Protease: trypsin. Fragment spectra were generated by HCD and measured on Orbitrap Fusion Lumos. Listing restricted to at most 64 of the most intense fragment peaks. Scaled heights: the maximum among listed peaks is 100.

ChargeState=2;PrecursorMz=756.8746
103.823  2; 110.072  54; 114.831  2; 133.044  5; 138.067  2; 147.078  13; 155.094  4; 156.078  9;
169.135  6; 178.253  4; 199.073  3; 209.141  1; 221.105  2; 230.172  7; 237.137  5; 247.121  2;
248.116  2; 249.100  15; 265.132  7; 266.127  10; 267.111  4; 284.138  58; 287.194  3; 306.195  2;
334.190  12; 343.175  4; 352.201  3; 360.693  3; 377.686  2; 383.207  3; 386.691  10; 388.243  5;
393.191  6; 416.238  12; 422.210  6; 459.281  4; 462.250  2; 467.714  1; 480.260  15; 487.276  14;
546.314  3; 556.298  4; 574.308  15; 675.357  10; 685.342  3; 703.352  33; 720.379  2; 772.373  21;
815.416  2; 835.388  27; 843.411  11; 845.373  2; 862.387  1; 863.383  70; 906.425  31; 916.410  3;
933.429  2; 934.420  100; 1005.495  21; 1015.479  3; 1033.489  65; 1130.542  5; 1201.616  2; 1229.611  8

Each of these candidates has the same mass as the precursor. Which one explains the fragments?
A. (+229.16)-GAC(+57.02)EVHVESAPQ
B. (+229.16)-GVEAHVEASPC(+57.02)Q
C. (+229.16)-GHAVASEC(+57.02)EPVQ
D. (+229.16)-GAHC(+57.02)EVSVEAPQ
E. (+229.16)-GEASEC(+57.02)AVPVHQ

The answer is E.

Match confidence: 0.99
Matched peaks:
934.420  b7
863.383  b6
1033.489  b8
284.138  y2
110.072  imm. H
703.352  b5
906.425  a7
835.388  a6
1005.495  a8
574.308  b4
480.260  y4
487.276  b3
147.078  y1
334.190  int. PVH
416.238  b2
675.357  a5
266.127  y2-H2O
1229.611  b10
230.172  whole tag
237.137  int. VH
1130.542  b9
133.044  imm. C(cam)
388.243  a2
267.111  y2-NH3
556.298  b4-H2O
459.281  a3
685.342  b5-H2O
916.410  b7-H2O
546.314  a4
383.207  y3
287.194  b1
1015.479  b8-H2O
845.373  b6-H2O
1201.616  a10
462.250  y4-H2O
209.141  int. VH-CO